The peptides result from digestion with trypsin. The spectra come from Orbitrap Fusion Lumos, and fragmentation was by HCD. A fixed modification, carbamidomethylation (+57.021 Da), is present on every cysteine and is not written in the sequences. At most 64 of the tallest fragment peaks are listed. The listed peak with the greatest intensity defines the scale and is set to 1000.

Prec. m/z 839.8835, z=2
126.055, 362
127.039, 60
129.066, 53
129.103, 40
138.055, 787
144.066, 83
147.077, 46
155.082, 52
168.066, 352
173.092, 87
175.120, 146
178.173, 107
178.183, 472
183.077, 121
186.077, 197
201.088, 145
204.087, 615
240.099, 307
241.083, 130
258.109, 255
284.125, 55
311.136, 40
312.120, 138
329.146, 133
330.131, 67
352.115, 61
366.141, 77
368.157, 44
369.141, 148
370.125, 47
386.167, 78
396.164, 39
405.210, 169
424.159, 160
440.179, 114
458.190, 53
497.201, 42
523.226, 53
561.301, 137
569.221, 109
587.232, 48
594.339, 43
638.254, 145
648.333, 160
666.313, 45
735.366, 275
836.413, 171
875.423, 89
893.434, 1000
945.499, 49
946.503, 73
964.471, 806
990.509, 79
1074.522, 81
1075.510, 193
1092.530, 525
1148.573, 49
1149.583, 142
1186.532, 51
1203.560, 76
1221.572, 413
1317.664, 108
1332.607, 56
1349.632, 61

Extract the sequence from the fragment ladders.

The precursor sits at m/z 839.8835 with charge 2+, so the neutral mass is 1677.752 Da.

y series read C-terminus first; origin at water plus a proton (19.018):
y1 175.120: +156.102 = R
y3 405.210: +230.090 = a gap, perhaps E + T, or M + V
y? 561.301: +156.091 = a gap, perhaps R, or G + V
y? 648.333: +87.032 = S
y? 735.366: +87.033 = S
y? 836.413: +101.047 = T
y? 893.434: +57.021 = G
y? 964.471: +71.037 = A
y? 1092.530: +128.059 = Q
y? 1221.572: +129.042 = E
y? 1349.632: +128.060 = Q
Last y -> MH+ (whole peptide): 329.13 = an unresolved gap

b series, read from the N-terminus, beginning at a proton (1.007):
b2 201.088: +200.081 = a gap, perhaps A + E
b3 330.131: +129.043 = E
b4 458.190: +128.059 = Q
b5 587.232: +129.042 = E

Reading, N- to C-terminus: [200.081 Da]EQEQAGTSS[156.091 Da][230.090 Da]R (unresolved stretches are given as masses).

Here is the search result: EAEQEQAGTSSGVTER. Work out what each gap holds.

EA weighs 200.080, for the gap of 200.081.
GV weighs 156.090, for the gap of 156.091.
TE weighs 230.090, for the gap of 230.090.
The peptide's calculated mass is 1677.744 Da.

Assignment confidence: confident
Ions assigned:
175.120 → y(1)
405.210 → y(3)
561.301 → y(5)
648.333 → y(6)
735.366 → y(7)
836.413 → y(8)
893.434 → y(9)
964.471 → y(10)
1092.530 → y(11)
1221.572 → y(12)
1349.632 → y(13)
201.088 → b(2)
330.131 → b(3)
458.190 → b(4)
587.232 → b(5)
875.423 → y(9)-H2O
1074.522 → y(11)-H2O
1075.510 → y(11)-NH3
1203.560 → y(12)-H2O
1332.607 → y(13)-NH3
666.313 → y(13)-H2O²⁺
183.077 → b(2)-H2O
312.120 → b(3)-H2O
440.179 → b(4)-H2O
569.221 → b(5)-H2O
173.092 → a(2)
129.066 → int AG
240.099 → int EQ-H2O
258.109 → int EQ
311.136 → int AEQ-H2O
329.146 → int AEQ
368.157 → int QEQ-H2O
386.167 → int QEQ